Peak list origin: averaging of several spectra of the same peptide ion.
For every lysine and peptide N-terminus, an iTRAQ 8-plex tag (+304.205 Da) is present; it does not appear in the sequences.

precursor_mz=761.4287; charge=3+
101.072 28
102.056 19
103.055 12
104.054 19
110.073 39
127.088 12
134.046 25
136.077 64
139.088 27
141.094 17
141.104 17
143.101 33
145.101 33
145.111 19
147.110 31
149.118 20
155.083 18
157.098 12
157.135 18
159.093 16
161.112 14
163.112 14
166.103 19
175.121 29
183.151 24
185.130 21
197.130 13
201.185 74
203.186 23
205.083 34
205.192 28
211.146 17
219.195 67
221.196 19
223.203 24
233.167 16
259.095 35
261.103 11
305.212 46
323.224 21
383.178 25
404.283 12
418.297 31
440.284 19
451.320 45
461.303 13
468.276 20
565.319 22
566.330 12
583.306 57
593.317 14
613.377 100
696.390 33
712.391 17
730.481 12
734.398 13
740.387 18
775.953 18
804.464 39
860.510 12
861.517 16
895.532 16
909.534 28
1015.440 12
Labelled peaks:
134.046	y1+ +D
205.083	y2+ +A
468.276	b1+ +Y
583.306	b2+ +D
696.390	b3+ +L
613.377	b5++ +PK
775.953	b8++ +PPM
804.464	b9++ +G
909.534	b11++ +PL
440.284	a1+
383.178	int PPMG
593.317	int PPMGPL
104.054	immonium M
136.077	immonium Y
305.212	whole tag
Potential peptides:
  YDLPKPPMGPLFLAD	confident
Calculated monoisotopic mass: 2281.2642 Da
Matched intensity: 33%
Bonds covered: 9 of 14
Organism: Escherichia coli
Stretches of unproven order: P4-K5, P6-M8, P10-L11, F12-L13

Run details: Sample organism: Escherichia coli. Peptide fragmentation: HCD.